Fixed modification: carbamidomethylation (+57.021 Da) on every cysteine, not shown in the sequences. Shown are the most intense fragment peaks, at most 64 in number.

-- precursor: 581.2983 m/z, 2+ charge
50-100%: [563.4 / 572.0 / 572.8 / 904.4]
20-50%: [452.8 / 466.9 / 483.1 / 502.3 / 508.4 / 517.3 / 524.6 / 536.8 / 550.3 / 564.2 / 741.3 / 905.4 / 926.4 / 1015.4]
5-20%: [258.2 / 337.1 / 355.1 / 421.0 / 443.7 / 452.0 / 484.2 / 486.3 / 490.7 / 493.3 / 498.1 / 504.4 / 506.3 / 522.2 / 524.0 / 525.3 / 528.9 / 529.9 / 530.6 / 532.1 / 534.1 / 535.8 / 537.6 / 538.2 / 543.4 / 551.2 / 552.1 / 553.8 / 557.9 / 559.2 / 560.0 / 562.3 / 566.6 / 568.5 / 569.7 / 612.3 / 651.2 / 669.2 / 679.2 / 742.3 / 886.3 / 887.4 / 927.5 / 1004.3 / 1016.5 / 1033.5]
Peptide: TGVYEEKHAK
Match probability: 99%
Competing matches: none found
Mass error: -0.5 ppm
Intensity explained: 46%
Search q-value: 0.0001
Source protein: Calnexin (Canx, P35564)
Protein positions: 212-221
Neutral mass: 1160.582 Da
Assigned peaks:
- b3, 258.2
- y3-H2O, 337.1
- y3, 355.1
- y7-H2O 2+, 443.7
- y7 2+, 452.8
- y8 2+, 502.3
- b9 2+, 508.4
- b5-H2O, 532.1
- b5, 550.3
- precursor-H2O 2+, 572.0
- y5, 612.3
- b6, 679.2
- y6, 741.3
- y6 iso1, 742.3
- y7-NH3, 887.4
- y7, 904.4
- y7 iso1, 905.4
- b8-H2O, 926.4
- b8-H2O iso1, 927.5
- b9, 1015.4
- b9 iso1, 1016.5

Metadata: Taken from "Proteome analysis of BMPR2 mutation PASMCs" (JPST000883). Organism of origin: Mus musculus. Sample details: material: pulmonary artery smooth muscle cells; genotype: BMPR2 mutant, PERK conditional knockout; treatment: hypoxia. Enzyme used for proteolysis: trypsin. Acquisition instrument: Orbitrap Fusion ETD. Fragment masses are of low resolution, good to about 0.5 m/z.